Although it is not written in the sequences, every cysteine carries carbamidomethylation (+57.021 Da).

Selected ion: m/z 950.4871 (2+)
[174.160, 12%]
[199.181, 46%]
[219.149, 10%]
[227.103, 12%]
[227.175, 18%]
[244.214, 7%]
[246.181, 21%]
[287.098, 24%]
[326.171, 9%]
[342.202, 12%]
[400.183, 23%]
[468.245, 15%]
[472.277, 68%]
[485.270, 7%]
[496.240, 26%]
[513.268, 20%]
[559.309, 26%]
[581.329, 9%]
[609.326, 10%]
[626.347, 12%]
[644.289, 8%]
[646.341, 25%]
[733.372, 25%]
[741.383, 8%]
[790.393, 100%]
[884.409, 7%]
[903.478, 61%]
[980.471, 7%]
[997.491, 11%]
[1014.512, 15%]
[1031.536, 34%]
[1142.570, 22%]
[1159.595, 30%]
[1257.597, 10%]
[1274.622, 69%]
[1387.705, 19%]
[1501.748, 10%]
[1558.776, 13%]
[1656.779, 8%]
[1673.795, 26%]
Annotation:
m/z 246.181: y2 +VK
m/z 472.277: y4 +PE
m/z 559.309: y5 +S
m/z 646.341: y6 +S
m/z 733.372: y7 +S
m/z 790.393: y8 +G
m/z 903.478: y9 +L
m/z 1031.536: y10 +Q
m/z 1159.595: y11 +Q
m/z 1274.622: y12 +D
m/z 1387.705: y13 +L
m/z 1501.748: y14 +N
m/z 1558.776: y15 +G
m/z 1673.795: y16 +D
m/z 227.175: b2 +IL
m/z 342.202: b3 +D
m/z 513.268: b5 +GN
m/z 626.347: b6 +L
m/z 741.383: b7 +D
m/z 997.491: b9 +QQ
m/z 1014.512: y10-NH3
m/z 1142.570: y11-NH3
m/z 1257.597: y12-NH3
m/z 1656.779: y16-NH3
m/z 496.240: b5-NH3
m/z 609.326: b6-NH3
m/z 980.471: b9-NH3
m/z 199.181: a2
m/z 485.270: a5
m/z 227.103: internal PE
m/z 287.098: internal DGN
m/z 326.171: internal PEV
m/z 400.183: internal LDGN
Likeliest peptide: ILDGNLDQQLGSSSPEVK (prob. 99%)
Modified residues: none
Molecular formula: C80H134N22O31
Calculated monoisotopic mass: 1898.9585 Da
Intensity explained: 92%

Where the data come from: The sample analysed here came from Entamoeba histolytica HM-1:IMSS. Recorded for this sample: strain: HM-1:IMSS; material: trophozoites; genotype: HA-EhRacM overexpression; treatment: DSP crosslinking; medium: BIS medium; extract: anti-HA co-immunoprecipitation eluate. Enzyme used for proteolysis: trypsin. The experiment used Orbitrap Fusion Lumos as its mass spectrometer.